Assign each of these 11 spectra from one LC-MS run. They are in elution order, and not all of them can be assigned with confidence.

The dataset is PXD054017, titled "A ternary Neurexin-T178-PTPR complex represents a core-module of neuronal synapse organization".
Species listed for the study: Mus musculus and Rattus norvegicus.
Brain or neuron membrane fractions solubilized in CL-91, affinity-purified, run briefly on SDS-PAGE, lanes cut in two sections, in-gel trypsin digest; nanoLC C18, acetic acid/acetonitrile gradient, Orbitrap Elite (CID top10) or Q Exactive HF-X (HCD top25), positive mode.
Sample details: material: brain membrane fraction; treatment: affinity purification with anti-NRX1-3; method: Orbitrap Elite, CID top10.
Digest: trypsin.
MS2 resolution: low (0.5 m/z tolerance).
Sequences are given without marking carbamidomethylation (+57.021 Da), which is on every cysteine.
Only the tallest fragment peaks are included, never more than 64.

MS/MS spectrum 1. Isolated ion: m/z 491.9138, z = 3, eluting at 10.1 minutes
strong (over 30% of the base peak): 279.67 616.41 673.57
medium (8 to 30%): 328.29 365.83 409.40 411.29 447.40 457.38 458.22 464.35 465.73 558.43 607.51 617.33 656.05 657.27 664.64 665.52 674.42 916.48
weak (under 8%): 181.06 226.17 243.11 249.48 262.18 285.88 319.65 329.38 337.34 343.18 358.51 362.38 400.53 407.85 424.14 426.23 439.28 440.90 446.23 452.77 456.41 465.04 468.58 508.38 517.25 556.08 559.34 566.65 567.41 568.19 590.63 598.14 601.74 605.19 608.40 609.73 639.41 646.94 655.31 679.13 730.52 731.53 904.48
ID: KNPTESSGN[Deamidated]TGRPK
Certainty: very likely
Modifications: deamidation on N9 | Precursor neutral mass: 1472.720 Da | Residues whose order the peaks leave open: K1-E5, G8-N9, G11-K14
Fragment ions: {"y4": 457.38, "y5": 558.43, "y5++": 279.67, "y7": 730.52, "y7++": 365.83, "y8++": 409.40, "y9": 904.48, "y9++": 452.77, "b6": 657.27, "b9": 916.48, "b6-H2O": 639.41, "y12+++ or b12+++": 411.29, "b13++ or y13-H2O++": 664.64, "y13++ or y6": 673.57, "y5 iso1": 559.34, "y7 iso1": 731.53}

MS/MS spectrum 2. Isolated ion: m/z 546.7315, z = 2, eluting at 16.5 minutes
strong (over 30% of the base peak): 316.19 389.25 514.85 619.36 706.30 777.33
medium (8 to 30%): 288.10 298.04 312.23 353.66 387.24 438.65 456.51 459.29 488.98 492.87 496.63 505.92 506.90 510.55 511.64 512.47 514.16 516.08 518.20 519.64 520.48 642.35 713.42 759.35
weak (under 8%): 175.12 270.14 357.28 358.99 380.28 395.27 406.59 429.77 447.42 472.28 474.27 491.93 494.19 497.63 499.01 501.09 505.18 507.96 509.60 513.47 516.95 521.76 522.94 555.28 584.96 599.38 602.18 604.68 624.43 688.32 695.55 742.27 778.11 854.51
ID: [Formyl]-STVASCM[Oxidation]HR
Certainty: very likely
Modifications: formylation on the N-terminus and oxidation on M7 | Precursor neutral mass: 1091.448 Da | Residues whose order the peaks leave open: S1-T2
Fragment ions: {"y1": 175.12, "y2": 312.23, "y3": 459.29, "y4": 619.36, "y5": 706.30, "y5++": 353.66, "y6": 777.33, "y6++": 389.25, "y7++": 438.65, "b3": 316.19, "b4": 387.24, "b5": 474.27, "y4-NH3": 602.18, "y5-H2O": 688.32, "y6-H2O": 759.35, "a3": 288.10}

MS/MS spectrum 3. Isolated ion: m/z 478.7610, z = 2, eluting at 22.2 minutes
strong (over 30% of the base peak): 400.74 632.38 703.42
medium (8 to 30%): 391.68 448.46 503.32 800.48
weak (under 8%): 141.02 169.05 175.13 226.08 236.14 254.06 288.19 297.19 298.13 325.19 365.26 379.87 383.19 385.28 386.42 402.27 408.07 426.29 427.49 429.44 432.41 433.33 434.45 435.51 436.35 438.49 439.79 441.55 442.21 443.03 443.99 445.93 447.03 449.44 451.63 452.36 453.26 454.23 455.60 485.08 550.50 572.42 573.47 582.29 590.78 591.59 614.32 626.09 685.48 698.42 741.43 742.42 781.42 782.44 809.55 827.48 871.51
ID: [Formyl]-KPAETNLR
Certainty: toss-up
Next best: K[Formyl]PAETNLR [long shot]
The doubt is over which residue is modified.
Precursor neutral mass: 955.507 Da
Fragment ions (best match): {"y1": 175.13, "y2": 288.19, "y3": 402.27, "y4": 503.32, "y5": 632.38, "y6": 703.42, "y7": 800.48, "y7++": 400.74, "b2": 254.06, "b3": 325.19, "b4": 454.23, "y5-H2O": 614.32, "y6-H2O": 685.48, "b2-H2O": 236.14, "b4-H2O": 436.35, "a3": 297.19, "a4": 426.29, "b7++ or y7-H2O++": 391.68}

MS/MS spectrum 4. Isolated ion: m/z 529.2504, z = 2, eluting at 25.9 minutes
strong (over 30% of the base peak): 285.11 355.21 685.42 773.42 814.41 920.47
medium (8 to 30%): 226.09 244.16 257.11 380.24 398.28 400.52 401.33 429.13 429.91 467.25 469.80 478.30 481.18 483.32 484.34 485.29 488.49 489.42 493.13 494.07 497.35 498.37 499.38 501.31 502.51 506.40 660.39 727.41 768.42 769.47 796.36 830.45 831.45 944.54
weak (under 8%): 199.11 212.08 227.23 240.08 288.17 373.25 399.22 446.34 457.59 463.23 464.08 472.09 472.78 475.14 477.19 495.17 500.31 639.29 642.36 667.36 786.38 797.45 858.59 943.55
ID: HFIS[Formyl]GDEPK
Certainty: likely
Precursor neutral mass: 1056.486 Da
Fragment ions: {"y2": 244.16, "y3": 373.25, "y4": 488.49, "y6": 660.39, "y7": 773.42, "y8": 920.47, "b2": 285.11, "b3": 398.28, "b6": 685.42, "b7": 814.41, "y3-H2O": 355.21, "y6-H2O": 642.36, "b3-H2O": 380.24, "b6-H2O": 667.36, "b7-H2O": 796.36, "a2": 257.11, "a7": 786.38}

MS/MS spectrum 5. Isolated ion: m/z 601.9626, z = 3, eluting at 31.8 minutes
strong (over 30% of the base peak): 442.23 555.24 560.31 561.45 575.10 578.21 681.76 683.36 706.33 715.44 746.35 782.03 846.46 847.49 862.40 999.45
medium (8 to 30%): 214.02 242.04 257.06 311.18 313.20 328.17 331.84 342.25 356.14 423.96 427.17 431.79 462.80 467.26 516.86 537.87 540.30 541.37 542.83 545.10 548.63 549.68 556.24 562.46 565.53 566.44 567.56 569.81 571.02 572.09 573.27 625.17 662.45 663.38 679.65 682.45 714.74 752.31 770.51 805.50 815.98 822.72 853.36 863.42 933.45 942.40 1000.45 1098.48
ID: unknown
Precursor neutral mass: 1802.866 Da

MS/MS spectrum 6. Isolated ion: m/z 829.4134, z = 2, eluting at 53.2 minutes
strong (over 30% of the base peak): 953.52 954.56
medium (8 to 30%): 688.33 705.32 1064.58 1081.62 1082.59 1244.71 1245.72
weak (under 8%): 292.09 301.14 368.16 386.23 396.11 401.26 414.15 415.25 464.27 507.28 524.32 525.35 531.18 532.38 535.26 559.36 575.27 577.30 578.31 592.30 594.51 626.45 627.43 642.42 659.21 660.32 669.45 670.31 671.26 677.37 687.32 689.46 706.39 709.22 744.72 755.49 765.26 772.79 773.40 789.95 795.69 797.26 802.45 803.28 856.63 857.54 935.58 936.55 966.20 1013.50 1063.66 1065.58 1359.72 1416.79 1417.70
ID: IGAGDYQPT[Dehydrated]EQDILR
Certainty: toss-up
Next best: IGAGDYQPTEQD[Dehydrated]ILR [long shot]; IGAGDYQPTE[Dehydrated]QDILR [long shot]
The doubt is over which residue is modified.
Precursor neutral mass: 1656.812 Da
Fragment ions (best match): {"y3": 401.26, "y6": 773.40, "y8": 953.52, "y9": 1081.62, "y10": 1244.71, "y12": 1416.79, "b5": 414.15, "b6": 577.30, "b7": 705.32, "b8": 802.45, "y5-H2O": 626.45, "y6-H2O": 755.49, "y8-H2O": 935.58, "y9-H2O": 1063.66, "y9-NH3": 1064.58, "y9-H2O++": 532.38, "b5-H2O": 396.11, "b7-H2O": 687.32, "b7-NH3": 688.33, "a7": 677.37, "b5 iso1": 415.25, "b6 iso1": 578.31, "b7-NH3 iso1": 689.46, "b7 iso1": 706.39, "y8 iso1": 954.56, "y9-NH3 iso1": 1065.58, "y9 iso1": 1082.59}

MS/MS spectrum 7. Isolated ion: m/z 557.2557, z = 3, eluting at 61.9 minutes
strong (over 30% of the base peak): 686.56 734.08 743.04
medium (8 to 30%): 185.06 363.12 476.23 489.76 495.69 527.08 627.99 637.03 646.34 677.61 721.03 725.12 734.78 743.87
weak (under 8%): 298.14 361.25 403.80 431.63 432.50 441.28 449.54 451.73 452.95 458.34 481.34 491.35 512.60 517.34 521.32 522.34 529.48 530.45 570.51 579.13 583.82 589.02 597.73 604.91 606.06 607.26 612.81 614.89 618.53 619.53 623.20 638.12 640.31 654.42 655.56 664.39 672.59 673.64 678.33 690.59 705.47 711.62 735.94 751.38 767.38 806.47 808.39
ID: IDSCMSNN[Deamidated]TGIEISK
Certainty: toss-up
Next best: IDSCMSNNTGIEISK as its M+1 isotope [toss-up]; IDSCMSN[Deamidated]NTGIEISK [long shot]
The 1 Da shift has two readings: isotope or deamidation.
Precursor neutral mass: 1668.745 Da
Fragment ions (best match): {"y6": 646.34, "y12++": 677.61, "b5": 607.26, "b7": 808.39, "y4 or b4": 476.23}

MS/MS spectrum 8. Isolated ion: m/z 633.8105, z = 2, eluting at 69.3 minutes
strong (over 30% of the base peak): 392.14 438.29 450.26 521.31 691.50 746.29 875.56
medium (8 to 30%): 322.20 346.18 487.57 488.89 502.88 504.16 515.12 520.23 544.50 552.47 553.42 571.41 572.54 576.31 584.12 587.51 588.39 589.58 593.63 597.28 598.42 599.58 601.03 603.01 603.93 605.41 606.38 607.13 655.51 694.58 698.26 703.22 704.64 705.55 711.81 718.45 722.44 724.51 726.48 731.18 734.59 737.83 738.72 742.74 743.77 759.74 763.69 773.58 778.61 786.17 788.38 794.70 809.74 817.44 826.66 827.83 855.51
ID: [Formyl]-DFTPSGIAGAFR
Certainty: toss-up
Next best: DFT[Formyl]PSGIAGAFR [long shot]
The doubt is over which residue is modified.
Precursor neutral mass: 1265.606 Da
Fragment ions (best match): {"y2": 322.20, "y4": 450.26, "y5": 521.31, "y7": 691.50, "y8": 778.61, "y9": 875.56, "y9++": 438.29, "b3": 392.14, "b5": 576.31, "b7": 746.29, "b8": 817.44}

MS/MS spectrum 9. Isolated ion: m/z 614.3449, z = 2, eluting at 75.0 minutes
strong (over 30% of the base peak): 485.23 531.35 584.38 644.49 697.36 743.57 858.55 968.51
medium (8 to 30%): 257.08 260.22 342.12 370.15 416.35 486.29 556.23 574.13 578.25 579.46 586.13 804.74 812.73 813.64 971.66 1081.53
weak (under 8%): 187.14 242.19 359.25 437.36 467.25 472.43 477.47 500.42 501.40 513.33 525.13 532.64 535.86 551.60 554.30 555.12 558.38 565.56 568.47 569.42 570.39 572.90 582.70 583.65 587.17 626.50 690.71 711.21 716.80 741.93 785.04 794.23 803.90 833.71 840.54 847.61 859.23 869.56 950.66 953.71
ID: [Formyl]-EVLDVLDGVLK
Certainty: very likely
Modifications: formylation on the N-terminus | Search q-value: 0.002 | Precursor neutral mass: 1226.675 Da | Residues whose order the peaks leave open: none
Fragment ions: {"y2": 260.22, "y3": 359.25, "y4": 416.35, "y5": 531.35, "y6": 644.49, "y7": 743.57, "y8": 858.55, "y9": 971.66, "y10++": 535.86, "b2": 257.08, "b3": 370.15, "b4": 485.23, "b5": 584.38, "b6": 697.36, "b8": 869.56, "b9": 968.51, "b10": 1081.53, "y2-H2O": 242.19, "y5-H2O": 513.33, "y6-H2O": 626.50, "y8-H2O": 840.54, "y9-H2O": 953.71, "b4-H2O": 467.25, "b9-H2O": 950.66, "a5": 556.23, "a3 or y3-NH3": 342.12, "b4 iso1": 486.29}

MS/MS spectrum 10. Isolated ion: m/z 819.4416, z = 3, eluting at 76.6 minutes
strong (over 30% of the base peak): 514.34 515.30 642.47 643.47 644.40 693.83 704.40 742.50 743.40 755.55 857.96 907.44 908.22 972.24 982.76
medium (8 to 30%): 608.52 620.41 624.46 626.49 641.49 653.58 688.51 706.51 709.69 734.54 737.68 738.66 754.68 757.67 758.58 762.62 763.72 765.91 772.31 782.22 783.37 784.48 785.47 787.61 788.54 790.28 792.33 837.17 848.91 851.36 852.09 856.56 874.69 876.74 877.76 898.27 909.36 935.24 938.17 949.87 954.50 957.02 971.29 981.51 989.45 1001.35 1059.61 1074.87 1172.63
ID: DGAVSLVINLGSGAFEAIVEPVNGK
Certainty: likely
Next best: N[Deamidated]GAVSLVINLGSGAFEALVEPVNGK [long shot]
Precursor neutral mass: 2455.303 Da
Fragment ions (best match): {"y5": 514.34, "y6": 643.47, "y7": 742.50, "y14++": 709.69, "b7": 642.47, "b8": 755.55, "b10": 982.76, "b16++": 765.91, "b18++": 857.96, "b19++": 907.44, "b20++": 972.24, "b7-H2O": 624.46}

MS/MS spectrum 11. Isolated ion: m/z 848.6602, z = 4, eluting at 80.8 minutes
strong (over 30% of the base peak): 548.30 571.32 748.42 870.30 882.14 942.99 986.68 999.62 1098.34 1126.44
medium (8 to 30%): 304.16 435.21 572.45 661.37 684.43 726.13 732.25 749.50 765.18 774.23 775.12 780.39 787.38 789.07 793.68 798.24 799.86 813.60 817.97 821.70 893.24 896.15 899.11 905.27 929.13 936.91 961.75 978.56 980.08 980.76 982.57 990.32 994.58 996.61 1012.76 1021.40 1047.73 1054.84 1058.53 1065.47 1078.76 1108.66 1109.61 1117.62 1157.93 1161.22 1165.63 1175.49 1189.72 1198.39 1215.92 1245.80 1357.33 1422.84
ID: no confident match
Precursor neutral mass: 3390.612 Da